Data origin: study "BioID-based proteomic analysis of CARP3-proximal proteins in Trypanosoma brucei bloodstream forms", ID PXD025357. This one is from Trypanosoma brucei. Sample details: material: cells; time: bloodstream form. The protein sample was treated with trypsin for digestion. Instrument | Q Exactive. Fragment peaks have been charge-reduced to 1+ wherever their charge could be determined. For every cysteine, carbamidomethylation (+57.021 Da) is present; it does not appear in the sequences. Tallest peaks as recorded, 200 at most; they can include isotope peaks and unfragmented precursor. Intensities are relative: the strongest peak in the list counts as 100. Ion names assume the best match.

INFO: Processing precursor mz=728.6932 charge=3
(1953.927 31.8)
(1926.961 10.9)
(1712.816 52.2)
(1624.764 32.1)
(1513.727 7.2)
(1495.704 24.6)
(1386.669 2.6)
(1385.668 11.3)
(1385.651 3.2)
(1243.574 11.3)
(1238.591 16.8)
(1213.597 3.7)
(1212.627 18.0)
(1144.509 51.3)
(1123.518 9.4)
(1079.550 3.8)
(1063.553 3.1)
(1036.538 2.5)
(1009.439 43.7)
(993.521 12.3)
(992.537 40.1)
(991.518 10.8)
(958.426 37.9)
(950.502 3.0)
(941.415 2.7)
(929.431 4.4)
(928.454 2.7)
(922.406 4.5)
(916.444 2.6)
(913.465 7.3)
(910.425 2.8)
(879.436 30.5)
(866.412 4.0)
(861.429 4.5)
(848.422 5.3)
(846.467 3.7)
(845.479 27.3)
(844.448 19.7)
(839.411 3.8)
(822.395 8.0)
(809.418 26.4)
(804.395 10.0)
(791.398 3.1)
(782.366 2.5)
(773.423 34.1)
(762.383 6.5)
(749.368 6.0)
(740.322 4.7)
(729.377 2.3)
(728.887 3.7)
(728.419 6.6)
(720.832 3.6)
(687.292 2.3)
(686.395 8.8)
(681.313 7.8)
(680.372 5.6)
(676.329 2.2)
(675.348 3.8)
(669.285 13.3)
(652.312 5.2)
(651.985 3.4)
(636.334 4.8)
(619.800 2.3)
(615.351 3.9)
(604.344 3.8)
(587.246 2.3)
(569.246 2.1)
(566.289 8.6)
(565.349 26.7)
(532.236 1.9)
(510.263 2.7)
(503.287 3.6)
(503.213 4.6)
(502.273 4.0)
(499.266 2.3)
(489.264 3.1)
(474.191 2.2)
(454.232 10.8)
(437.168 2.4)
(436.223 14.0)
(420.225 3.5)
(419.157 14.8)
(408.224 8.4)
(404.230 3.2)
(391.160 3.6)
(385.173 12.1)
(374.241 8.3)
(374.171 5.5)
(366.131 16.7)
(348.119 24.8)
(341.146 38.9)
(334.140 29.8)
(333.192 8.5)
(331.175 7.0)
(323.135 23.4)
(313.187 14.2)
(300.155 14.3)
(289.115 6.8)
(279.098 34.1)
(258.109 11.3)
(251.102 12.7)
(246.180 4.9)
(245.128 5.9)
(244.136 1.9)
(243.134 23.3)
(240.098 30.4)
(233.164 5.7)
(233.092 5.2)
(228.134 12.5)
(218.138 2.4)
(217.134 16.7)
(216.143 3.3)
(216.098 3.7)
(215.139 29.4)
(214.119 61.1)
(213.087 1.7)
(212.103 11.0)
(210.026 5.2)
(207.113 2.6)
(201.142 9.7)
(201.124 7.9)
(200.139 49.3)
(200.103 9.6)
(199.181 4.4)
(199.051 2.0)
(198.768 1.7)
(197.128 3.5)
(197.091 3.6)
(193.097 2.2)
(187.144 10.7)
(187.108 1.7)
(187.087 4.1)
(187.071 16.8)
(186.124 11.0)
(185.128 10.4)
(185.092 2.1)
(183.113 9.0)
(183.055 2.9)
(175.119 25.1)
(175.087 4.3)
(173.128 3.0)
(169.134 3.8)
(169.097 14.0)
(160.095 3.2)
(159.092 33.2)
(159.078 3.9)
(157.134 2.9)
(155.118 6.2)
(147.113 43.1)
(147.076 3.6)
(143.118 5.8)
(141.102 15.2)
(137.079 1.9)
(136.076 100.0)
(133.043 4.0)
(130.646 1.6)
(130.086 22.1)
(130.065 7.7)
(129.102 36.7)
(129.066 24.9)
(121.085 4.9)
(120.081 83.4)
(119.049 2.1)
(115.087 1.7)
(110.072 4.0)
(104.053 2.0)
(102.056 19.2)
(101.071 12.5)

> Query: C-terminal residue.
K, lysine.

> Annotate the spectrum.
147.113 y1; 246.180 y2; 565.349 y4; 680.372 y5; 809.418 y6; 1036.538 y8; 1238.591 y10; 619.800 y10(2+); 1385.668 y11; 1513.727 y12; 1712.816 y14; 913.465 y15(2+); 1926.961 y16; 258.109 b2; 129.102 y1-H2O; 130.086 y1-NH3; 791.398 y6-H2O; 510.263 y8-NH3(2+); 1495.704 y12-H2O; 1624.764 y13-NH3; 240.098 b2-H2O; 341.146 b3-H2O; 454.232 b4-H2O; 782.366 b7-NH3; 928.454 b8-H2O; 929.431 b8-NH3; 102.056 a1; 313.187 internal-LAQ; 101.071 imm Q; 120.081 imm F; 136.076 imm Y; 121.085 imm F 13C; 137.079 imm Y 13C; 1386.669 y11 13C

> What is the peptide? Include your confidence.
1. EQTLAQQFSDQVEDYRVK | 99%

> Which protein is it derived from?
Intraflagellar transport protein 57/55 (Tb10.26.0670, Q389K8), residues 286 to 303.

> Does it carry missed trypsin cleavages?
1; cleavage was missed after R16.

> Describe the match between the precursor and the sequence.
The m/z calculates to 728.6904, so the error is +3.8 ppm.